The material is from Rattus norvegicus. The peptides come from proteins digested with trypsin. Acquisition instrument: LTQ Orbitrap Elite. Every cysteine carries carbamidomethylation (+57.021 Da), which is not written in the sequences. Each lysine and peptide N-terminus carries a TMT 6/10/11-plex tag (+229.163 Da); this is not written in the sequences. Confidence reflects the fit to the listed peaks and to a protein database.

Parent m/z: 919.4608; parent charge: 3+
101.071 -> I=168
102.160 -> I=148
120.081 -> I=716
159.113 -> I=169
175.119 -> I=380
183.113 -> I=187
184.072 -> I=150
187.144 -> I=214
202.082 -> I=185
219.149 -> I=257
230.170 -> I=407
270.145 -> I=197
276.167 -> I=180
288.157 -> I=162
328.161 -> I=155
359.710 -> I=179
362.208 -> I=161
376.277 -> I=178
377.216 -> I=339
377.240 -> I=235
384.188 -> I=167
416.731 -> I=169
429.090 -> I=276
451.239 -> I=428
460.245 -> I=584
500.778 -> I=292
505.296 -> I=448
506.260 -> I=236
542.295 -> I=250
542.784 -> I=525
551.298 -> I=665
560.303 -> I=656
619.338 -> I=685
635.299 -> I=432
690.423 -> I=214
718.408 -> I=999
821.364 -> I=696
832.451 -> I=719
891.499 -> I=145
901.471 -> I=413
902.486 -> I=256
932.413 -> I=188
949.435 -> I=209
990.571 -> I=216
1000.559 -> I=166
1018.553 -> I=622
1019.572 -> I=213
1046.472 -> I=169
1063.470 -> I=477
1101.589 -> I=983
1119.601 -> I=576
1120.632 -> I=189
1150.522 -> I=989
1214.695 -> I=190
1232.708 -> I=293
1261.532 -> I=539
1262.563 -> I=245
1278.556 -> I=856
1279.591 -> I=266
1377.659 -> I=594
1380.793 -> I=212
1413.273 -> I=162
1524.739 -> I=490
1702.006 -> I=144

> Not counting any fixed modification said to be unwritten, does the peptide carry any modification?
No, nothing to report.

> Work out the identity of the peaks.
y1	175.119
y2	276.167
y3	377.216
y4	506.260
y5	635.299
y7	821.364
y8	949.435
y9	1063.470
y11	1278.556
b1	377.240
b2	505.296
b3	619.338
b4	718.408
b5	832.451
b7	1018.553
b8	1119.601
y11-NH3	1261.532
b6-H2O	901.471
b8-H2O	1101.589
int(NS-H2O)	184.072
int(NS)	202.082
int(SVT-H2O)	270.145
int(SVT)	288.157
int(NVN)	328.161
int(TLF)	362.208
Q immonium	101.071
F immonium	120.081
tag ion	230.170

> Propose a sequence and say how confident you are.
FQNVNSVTLFVQSNQGEEETTR
Posterior probability: 0.99
Other possibilities: none found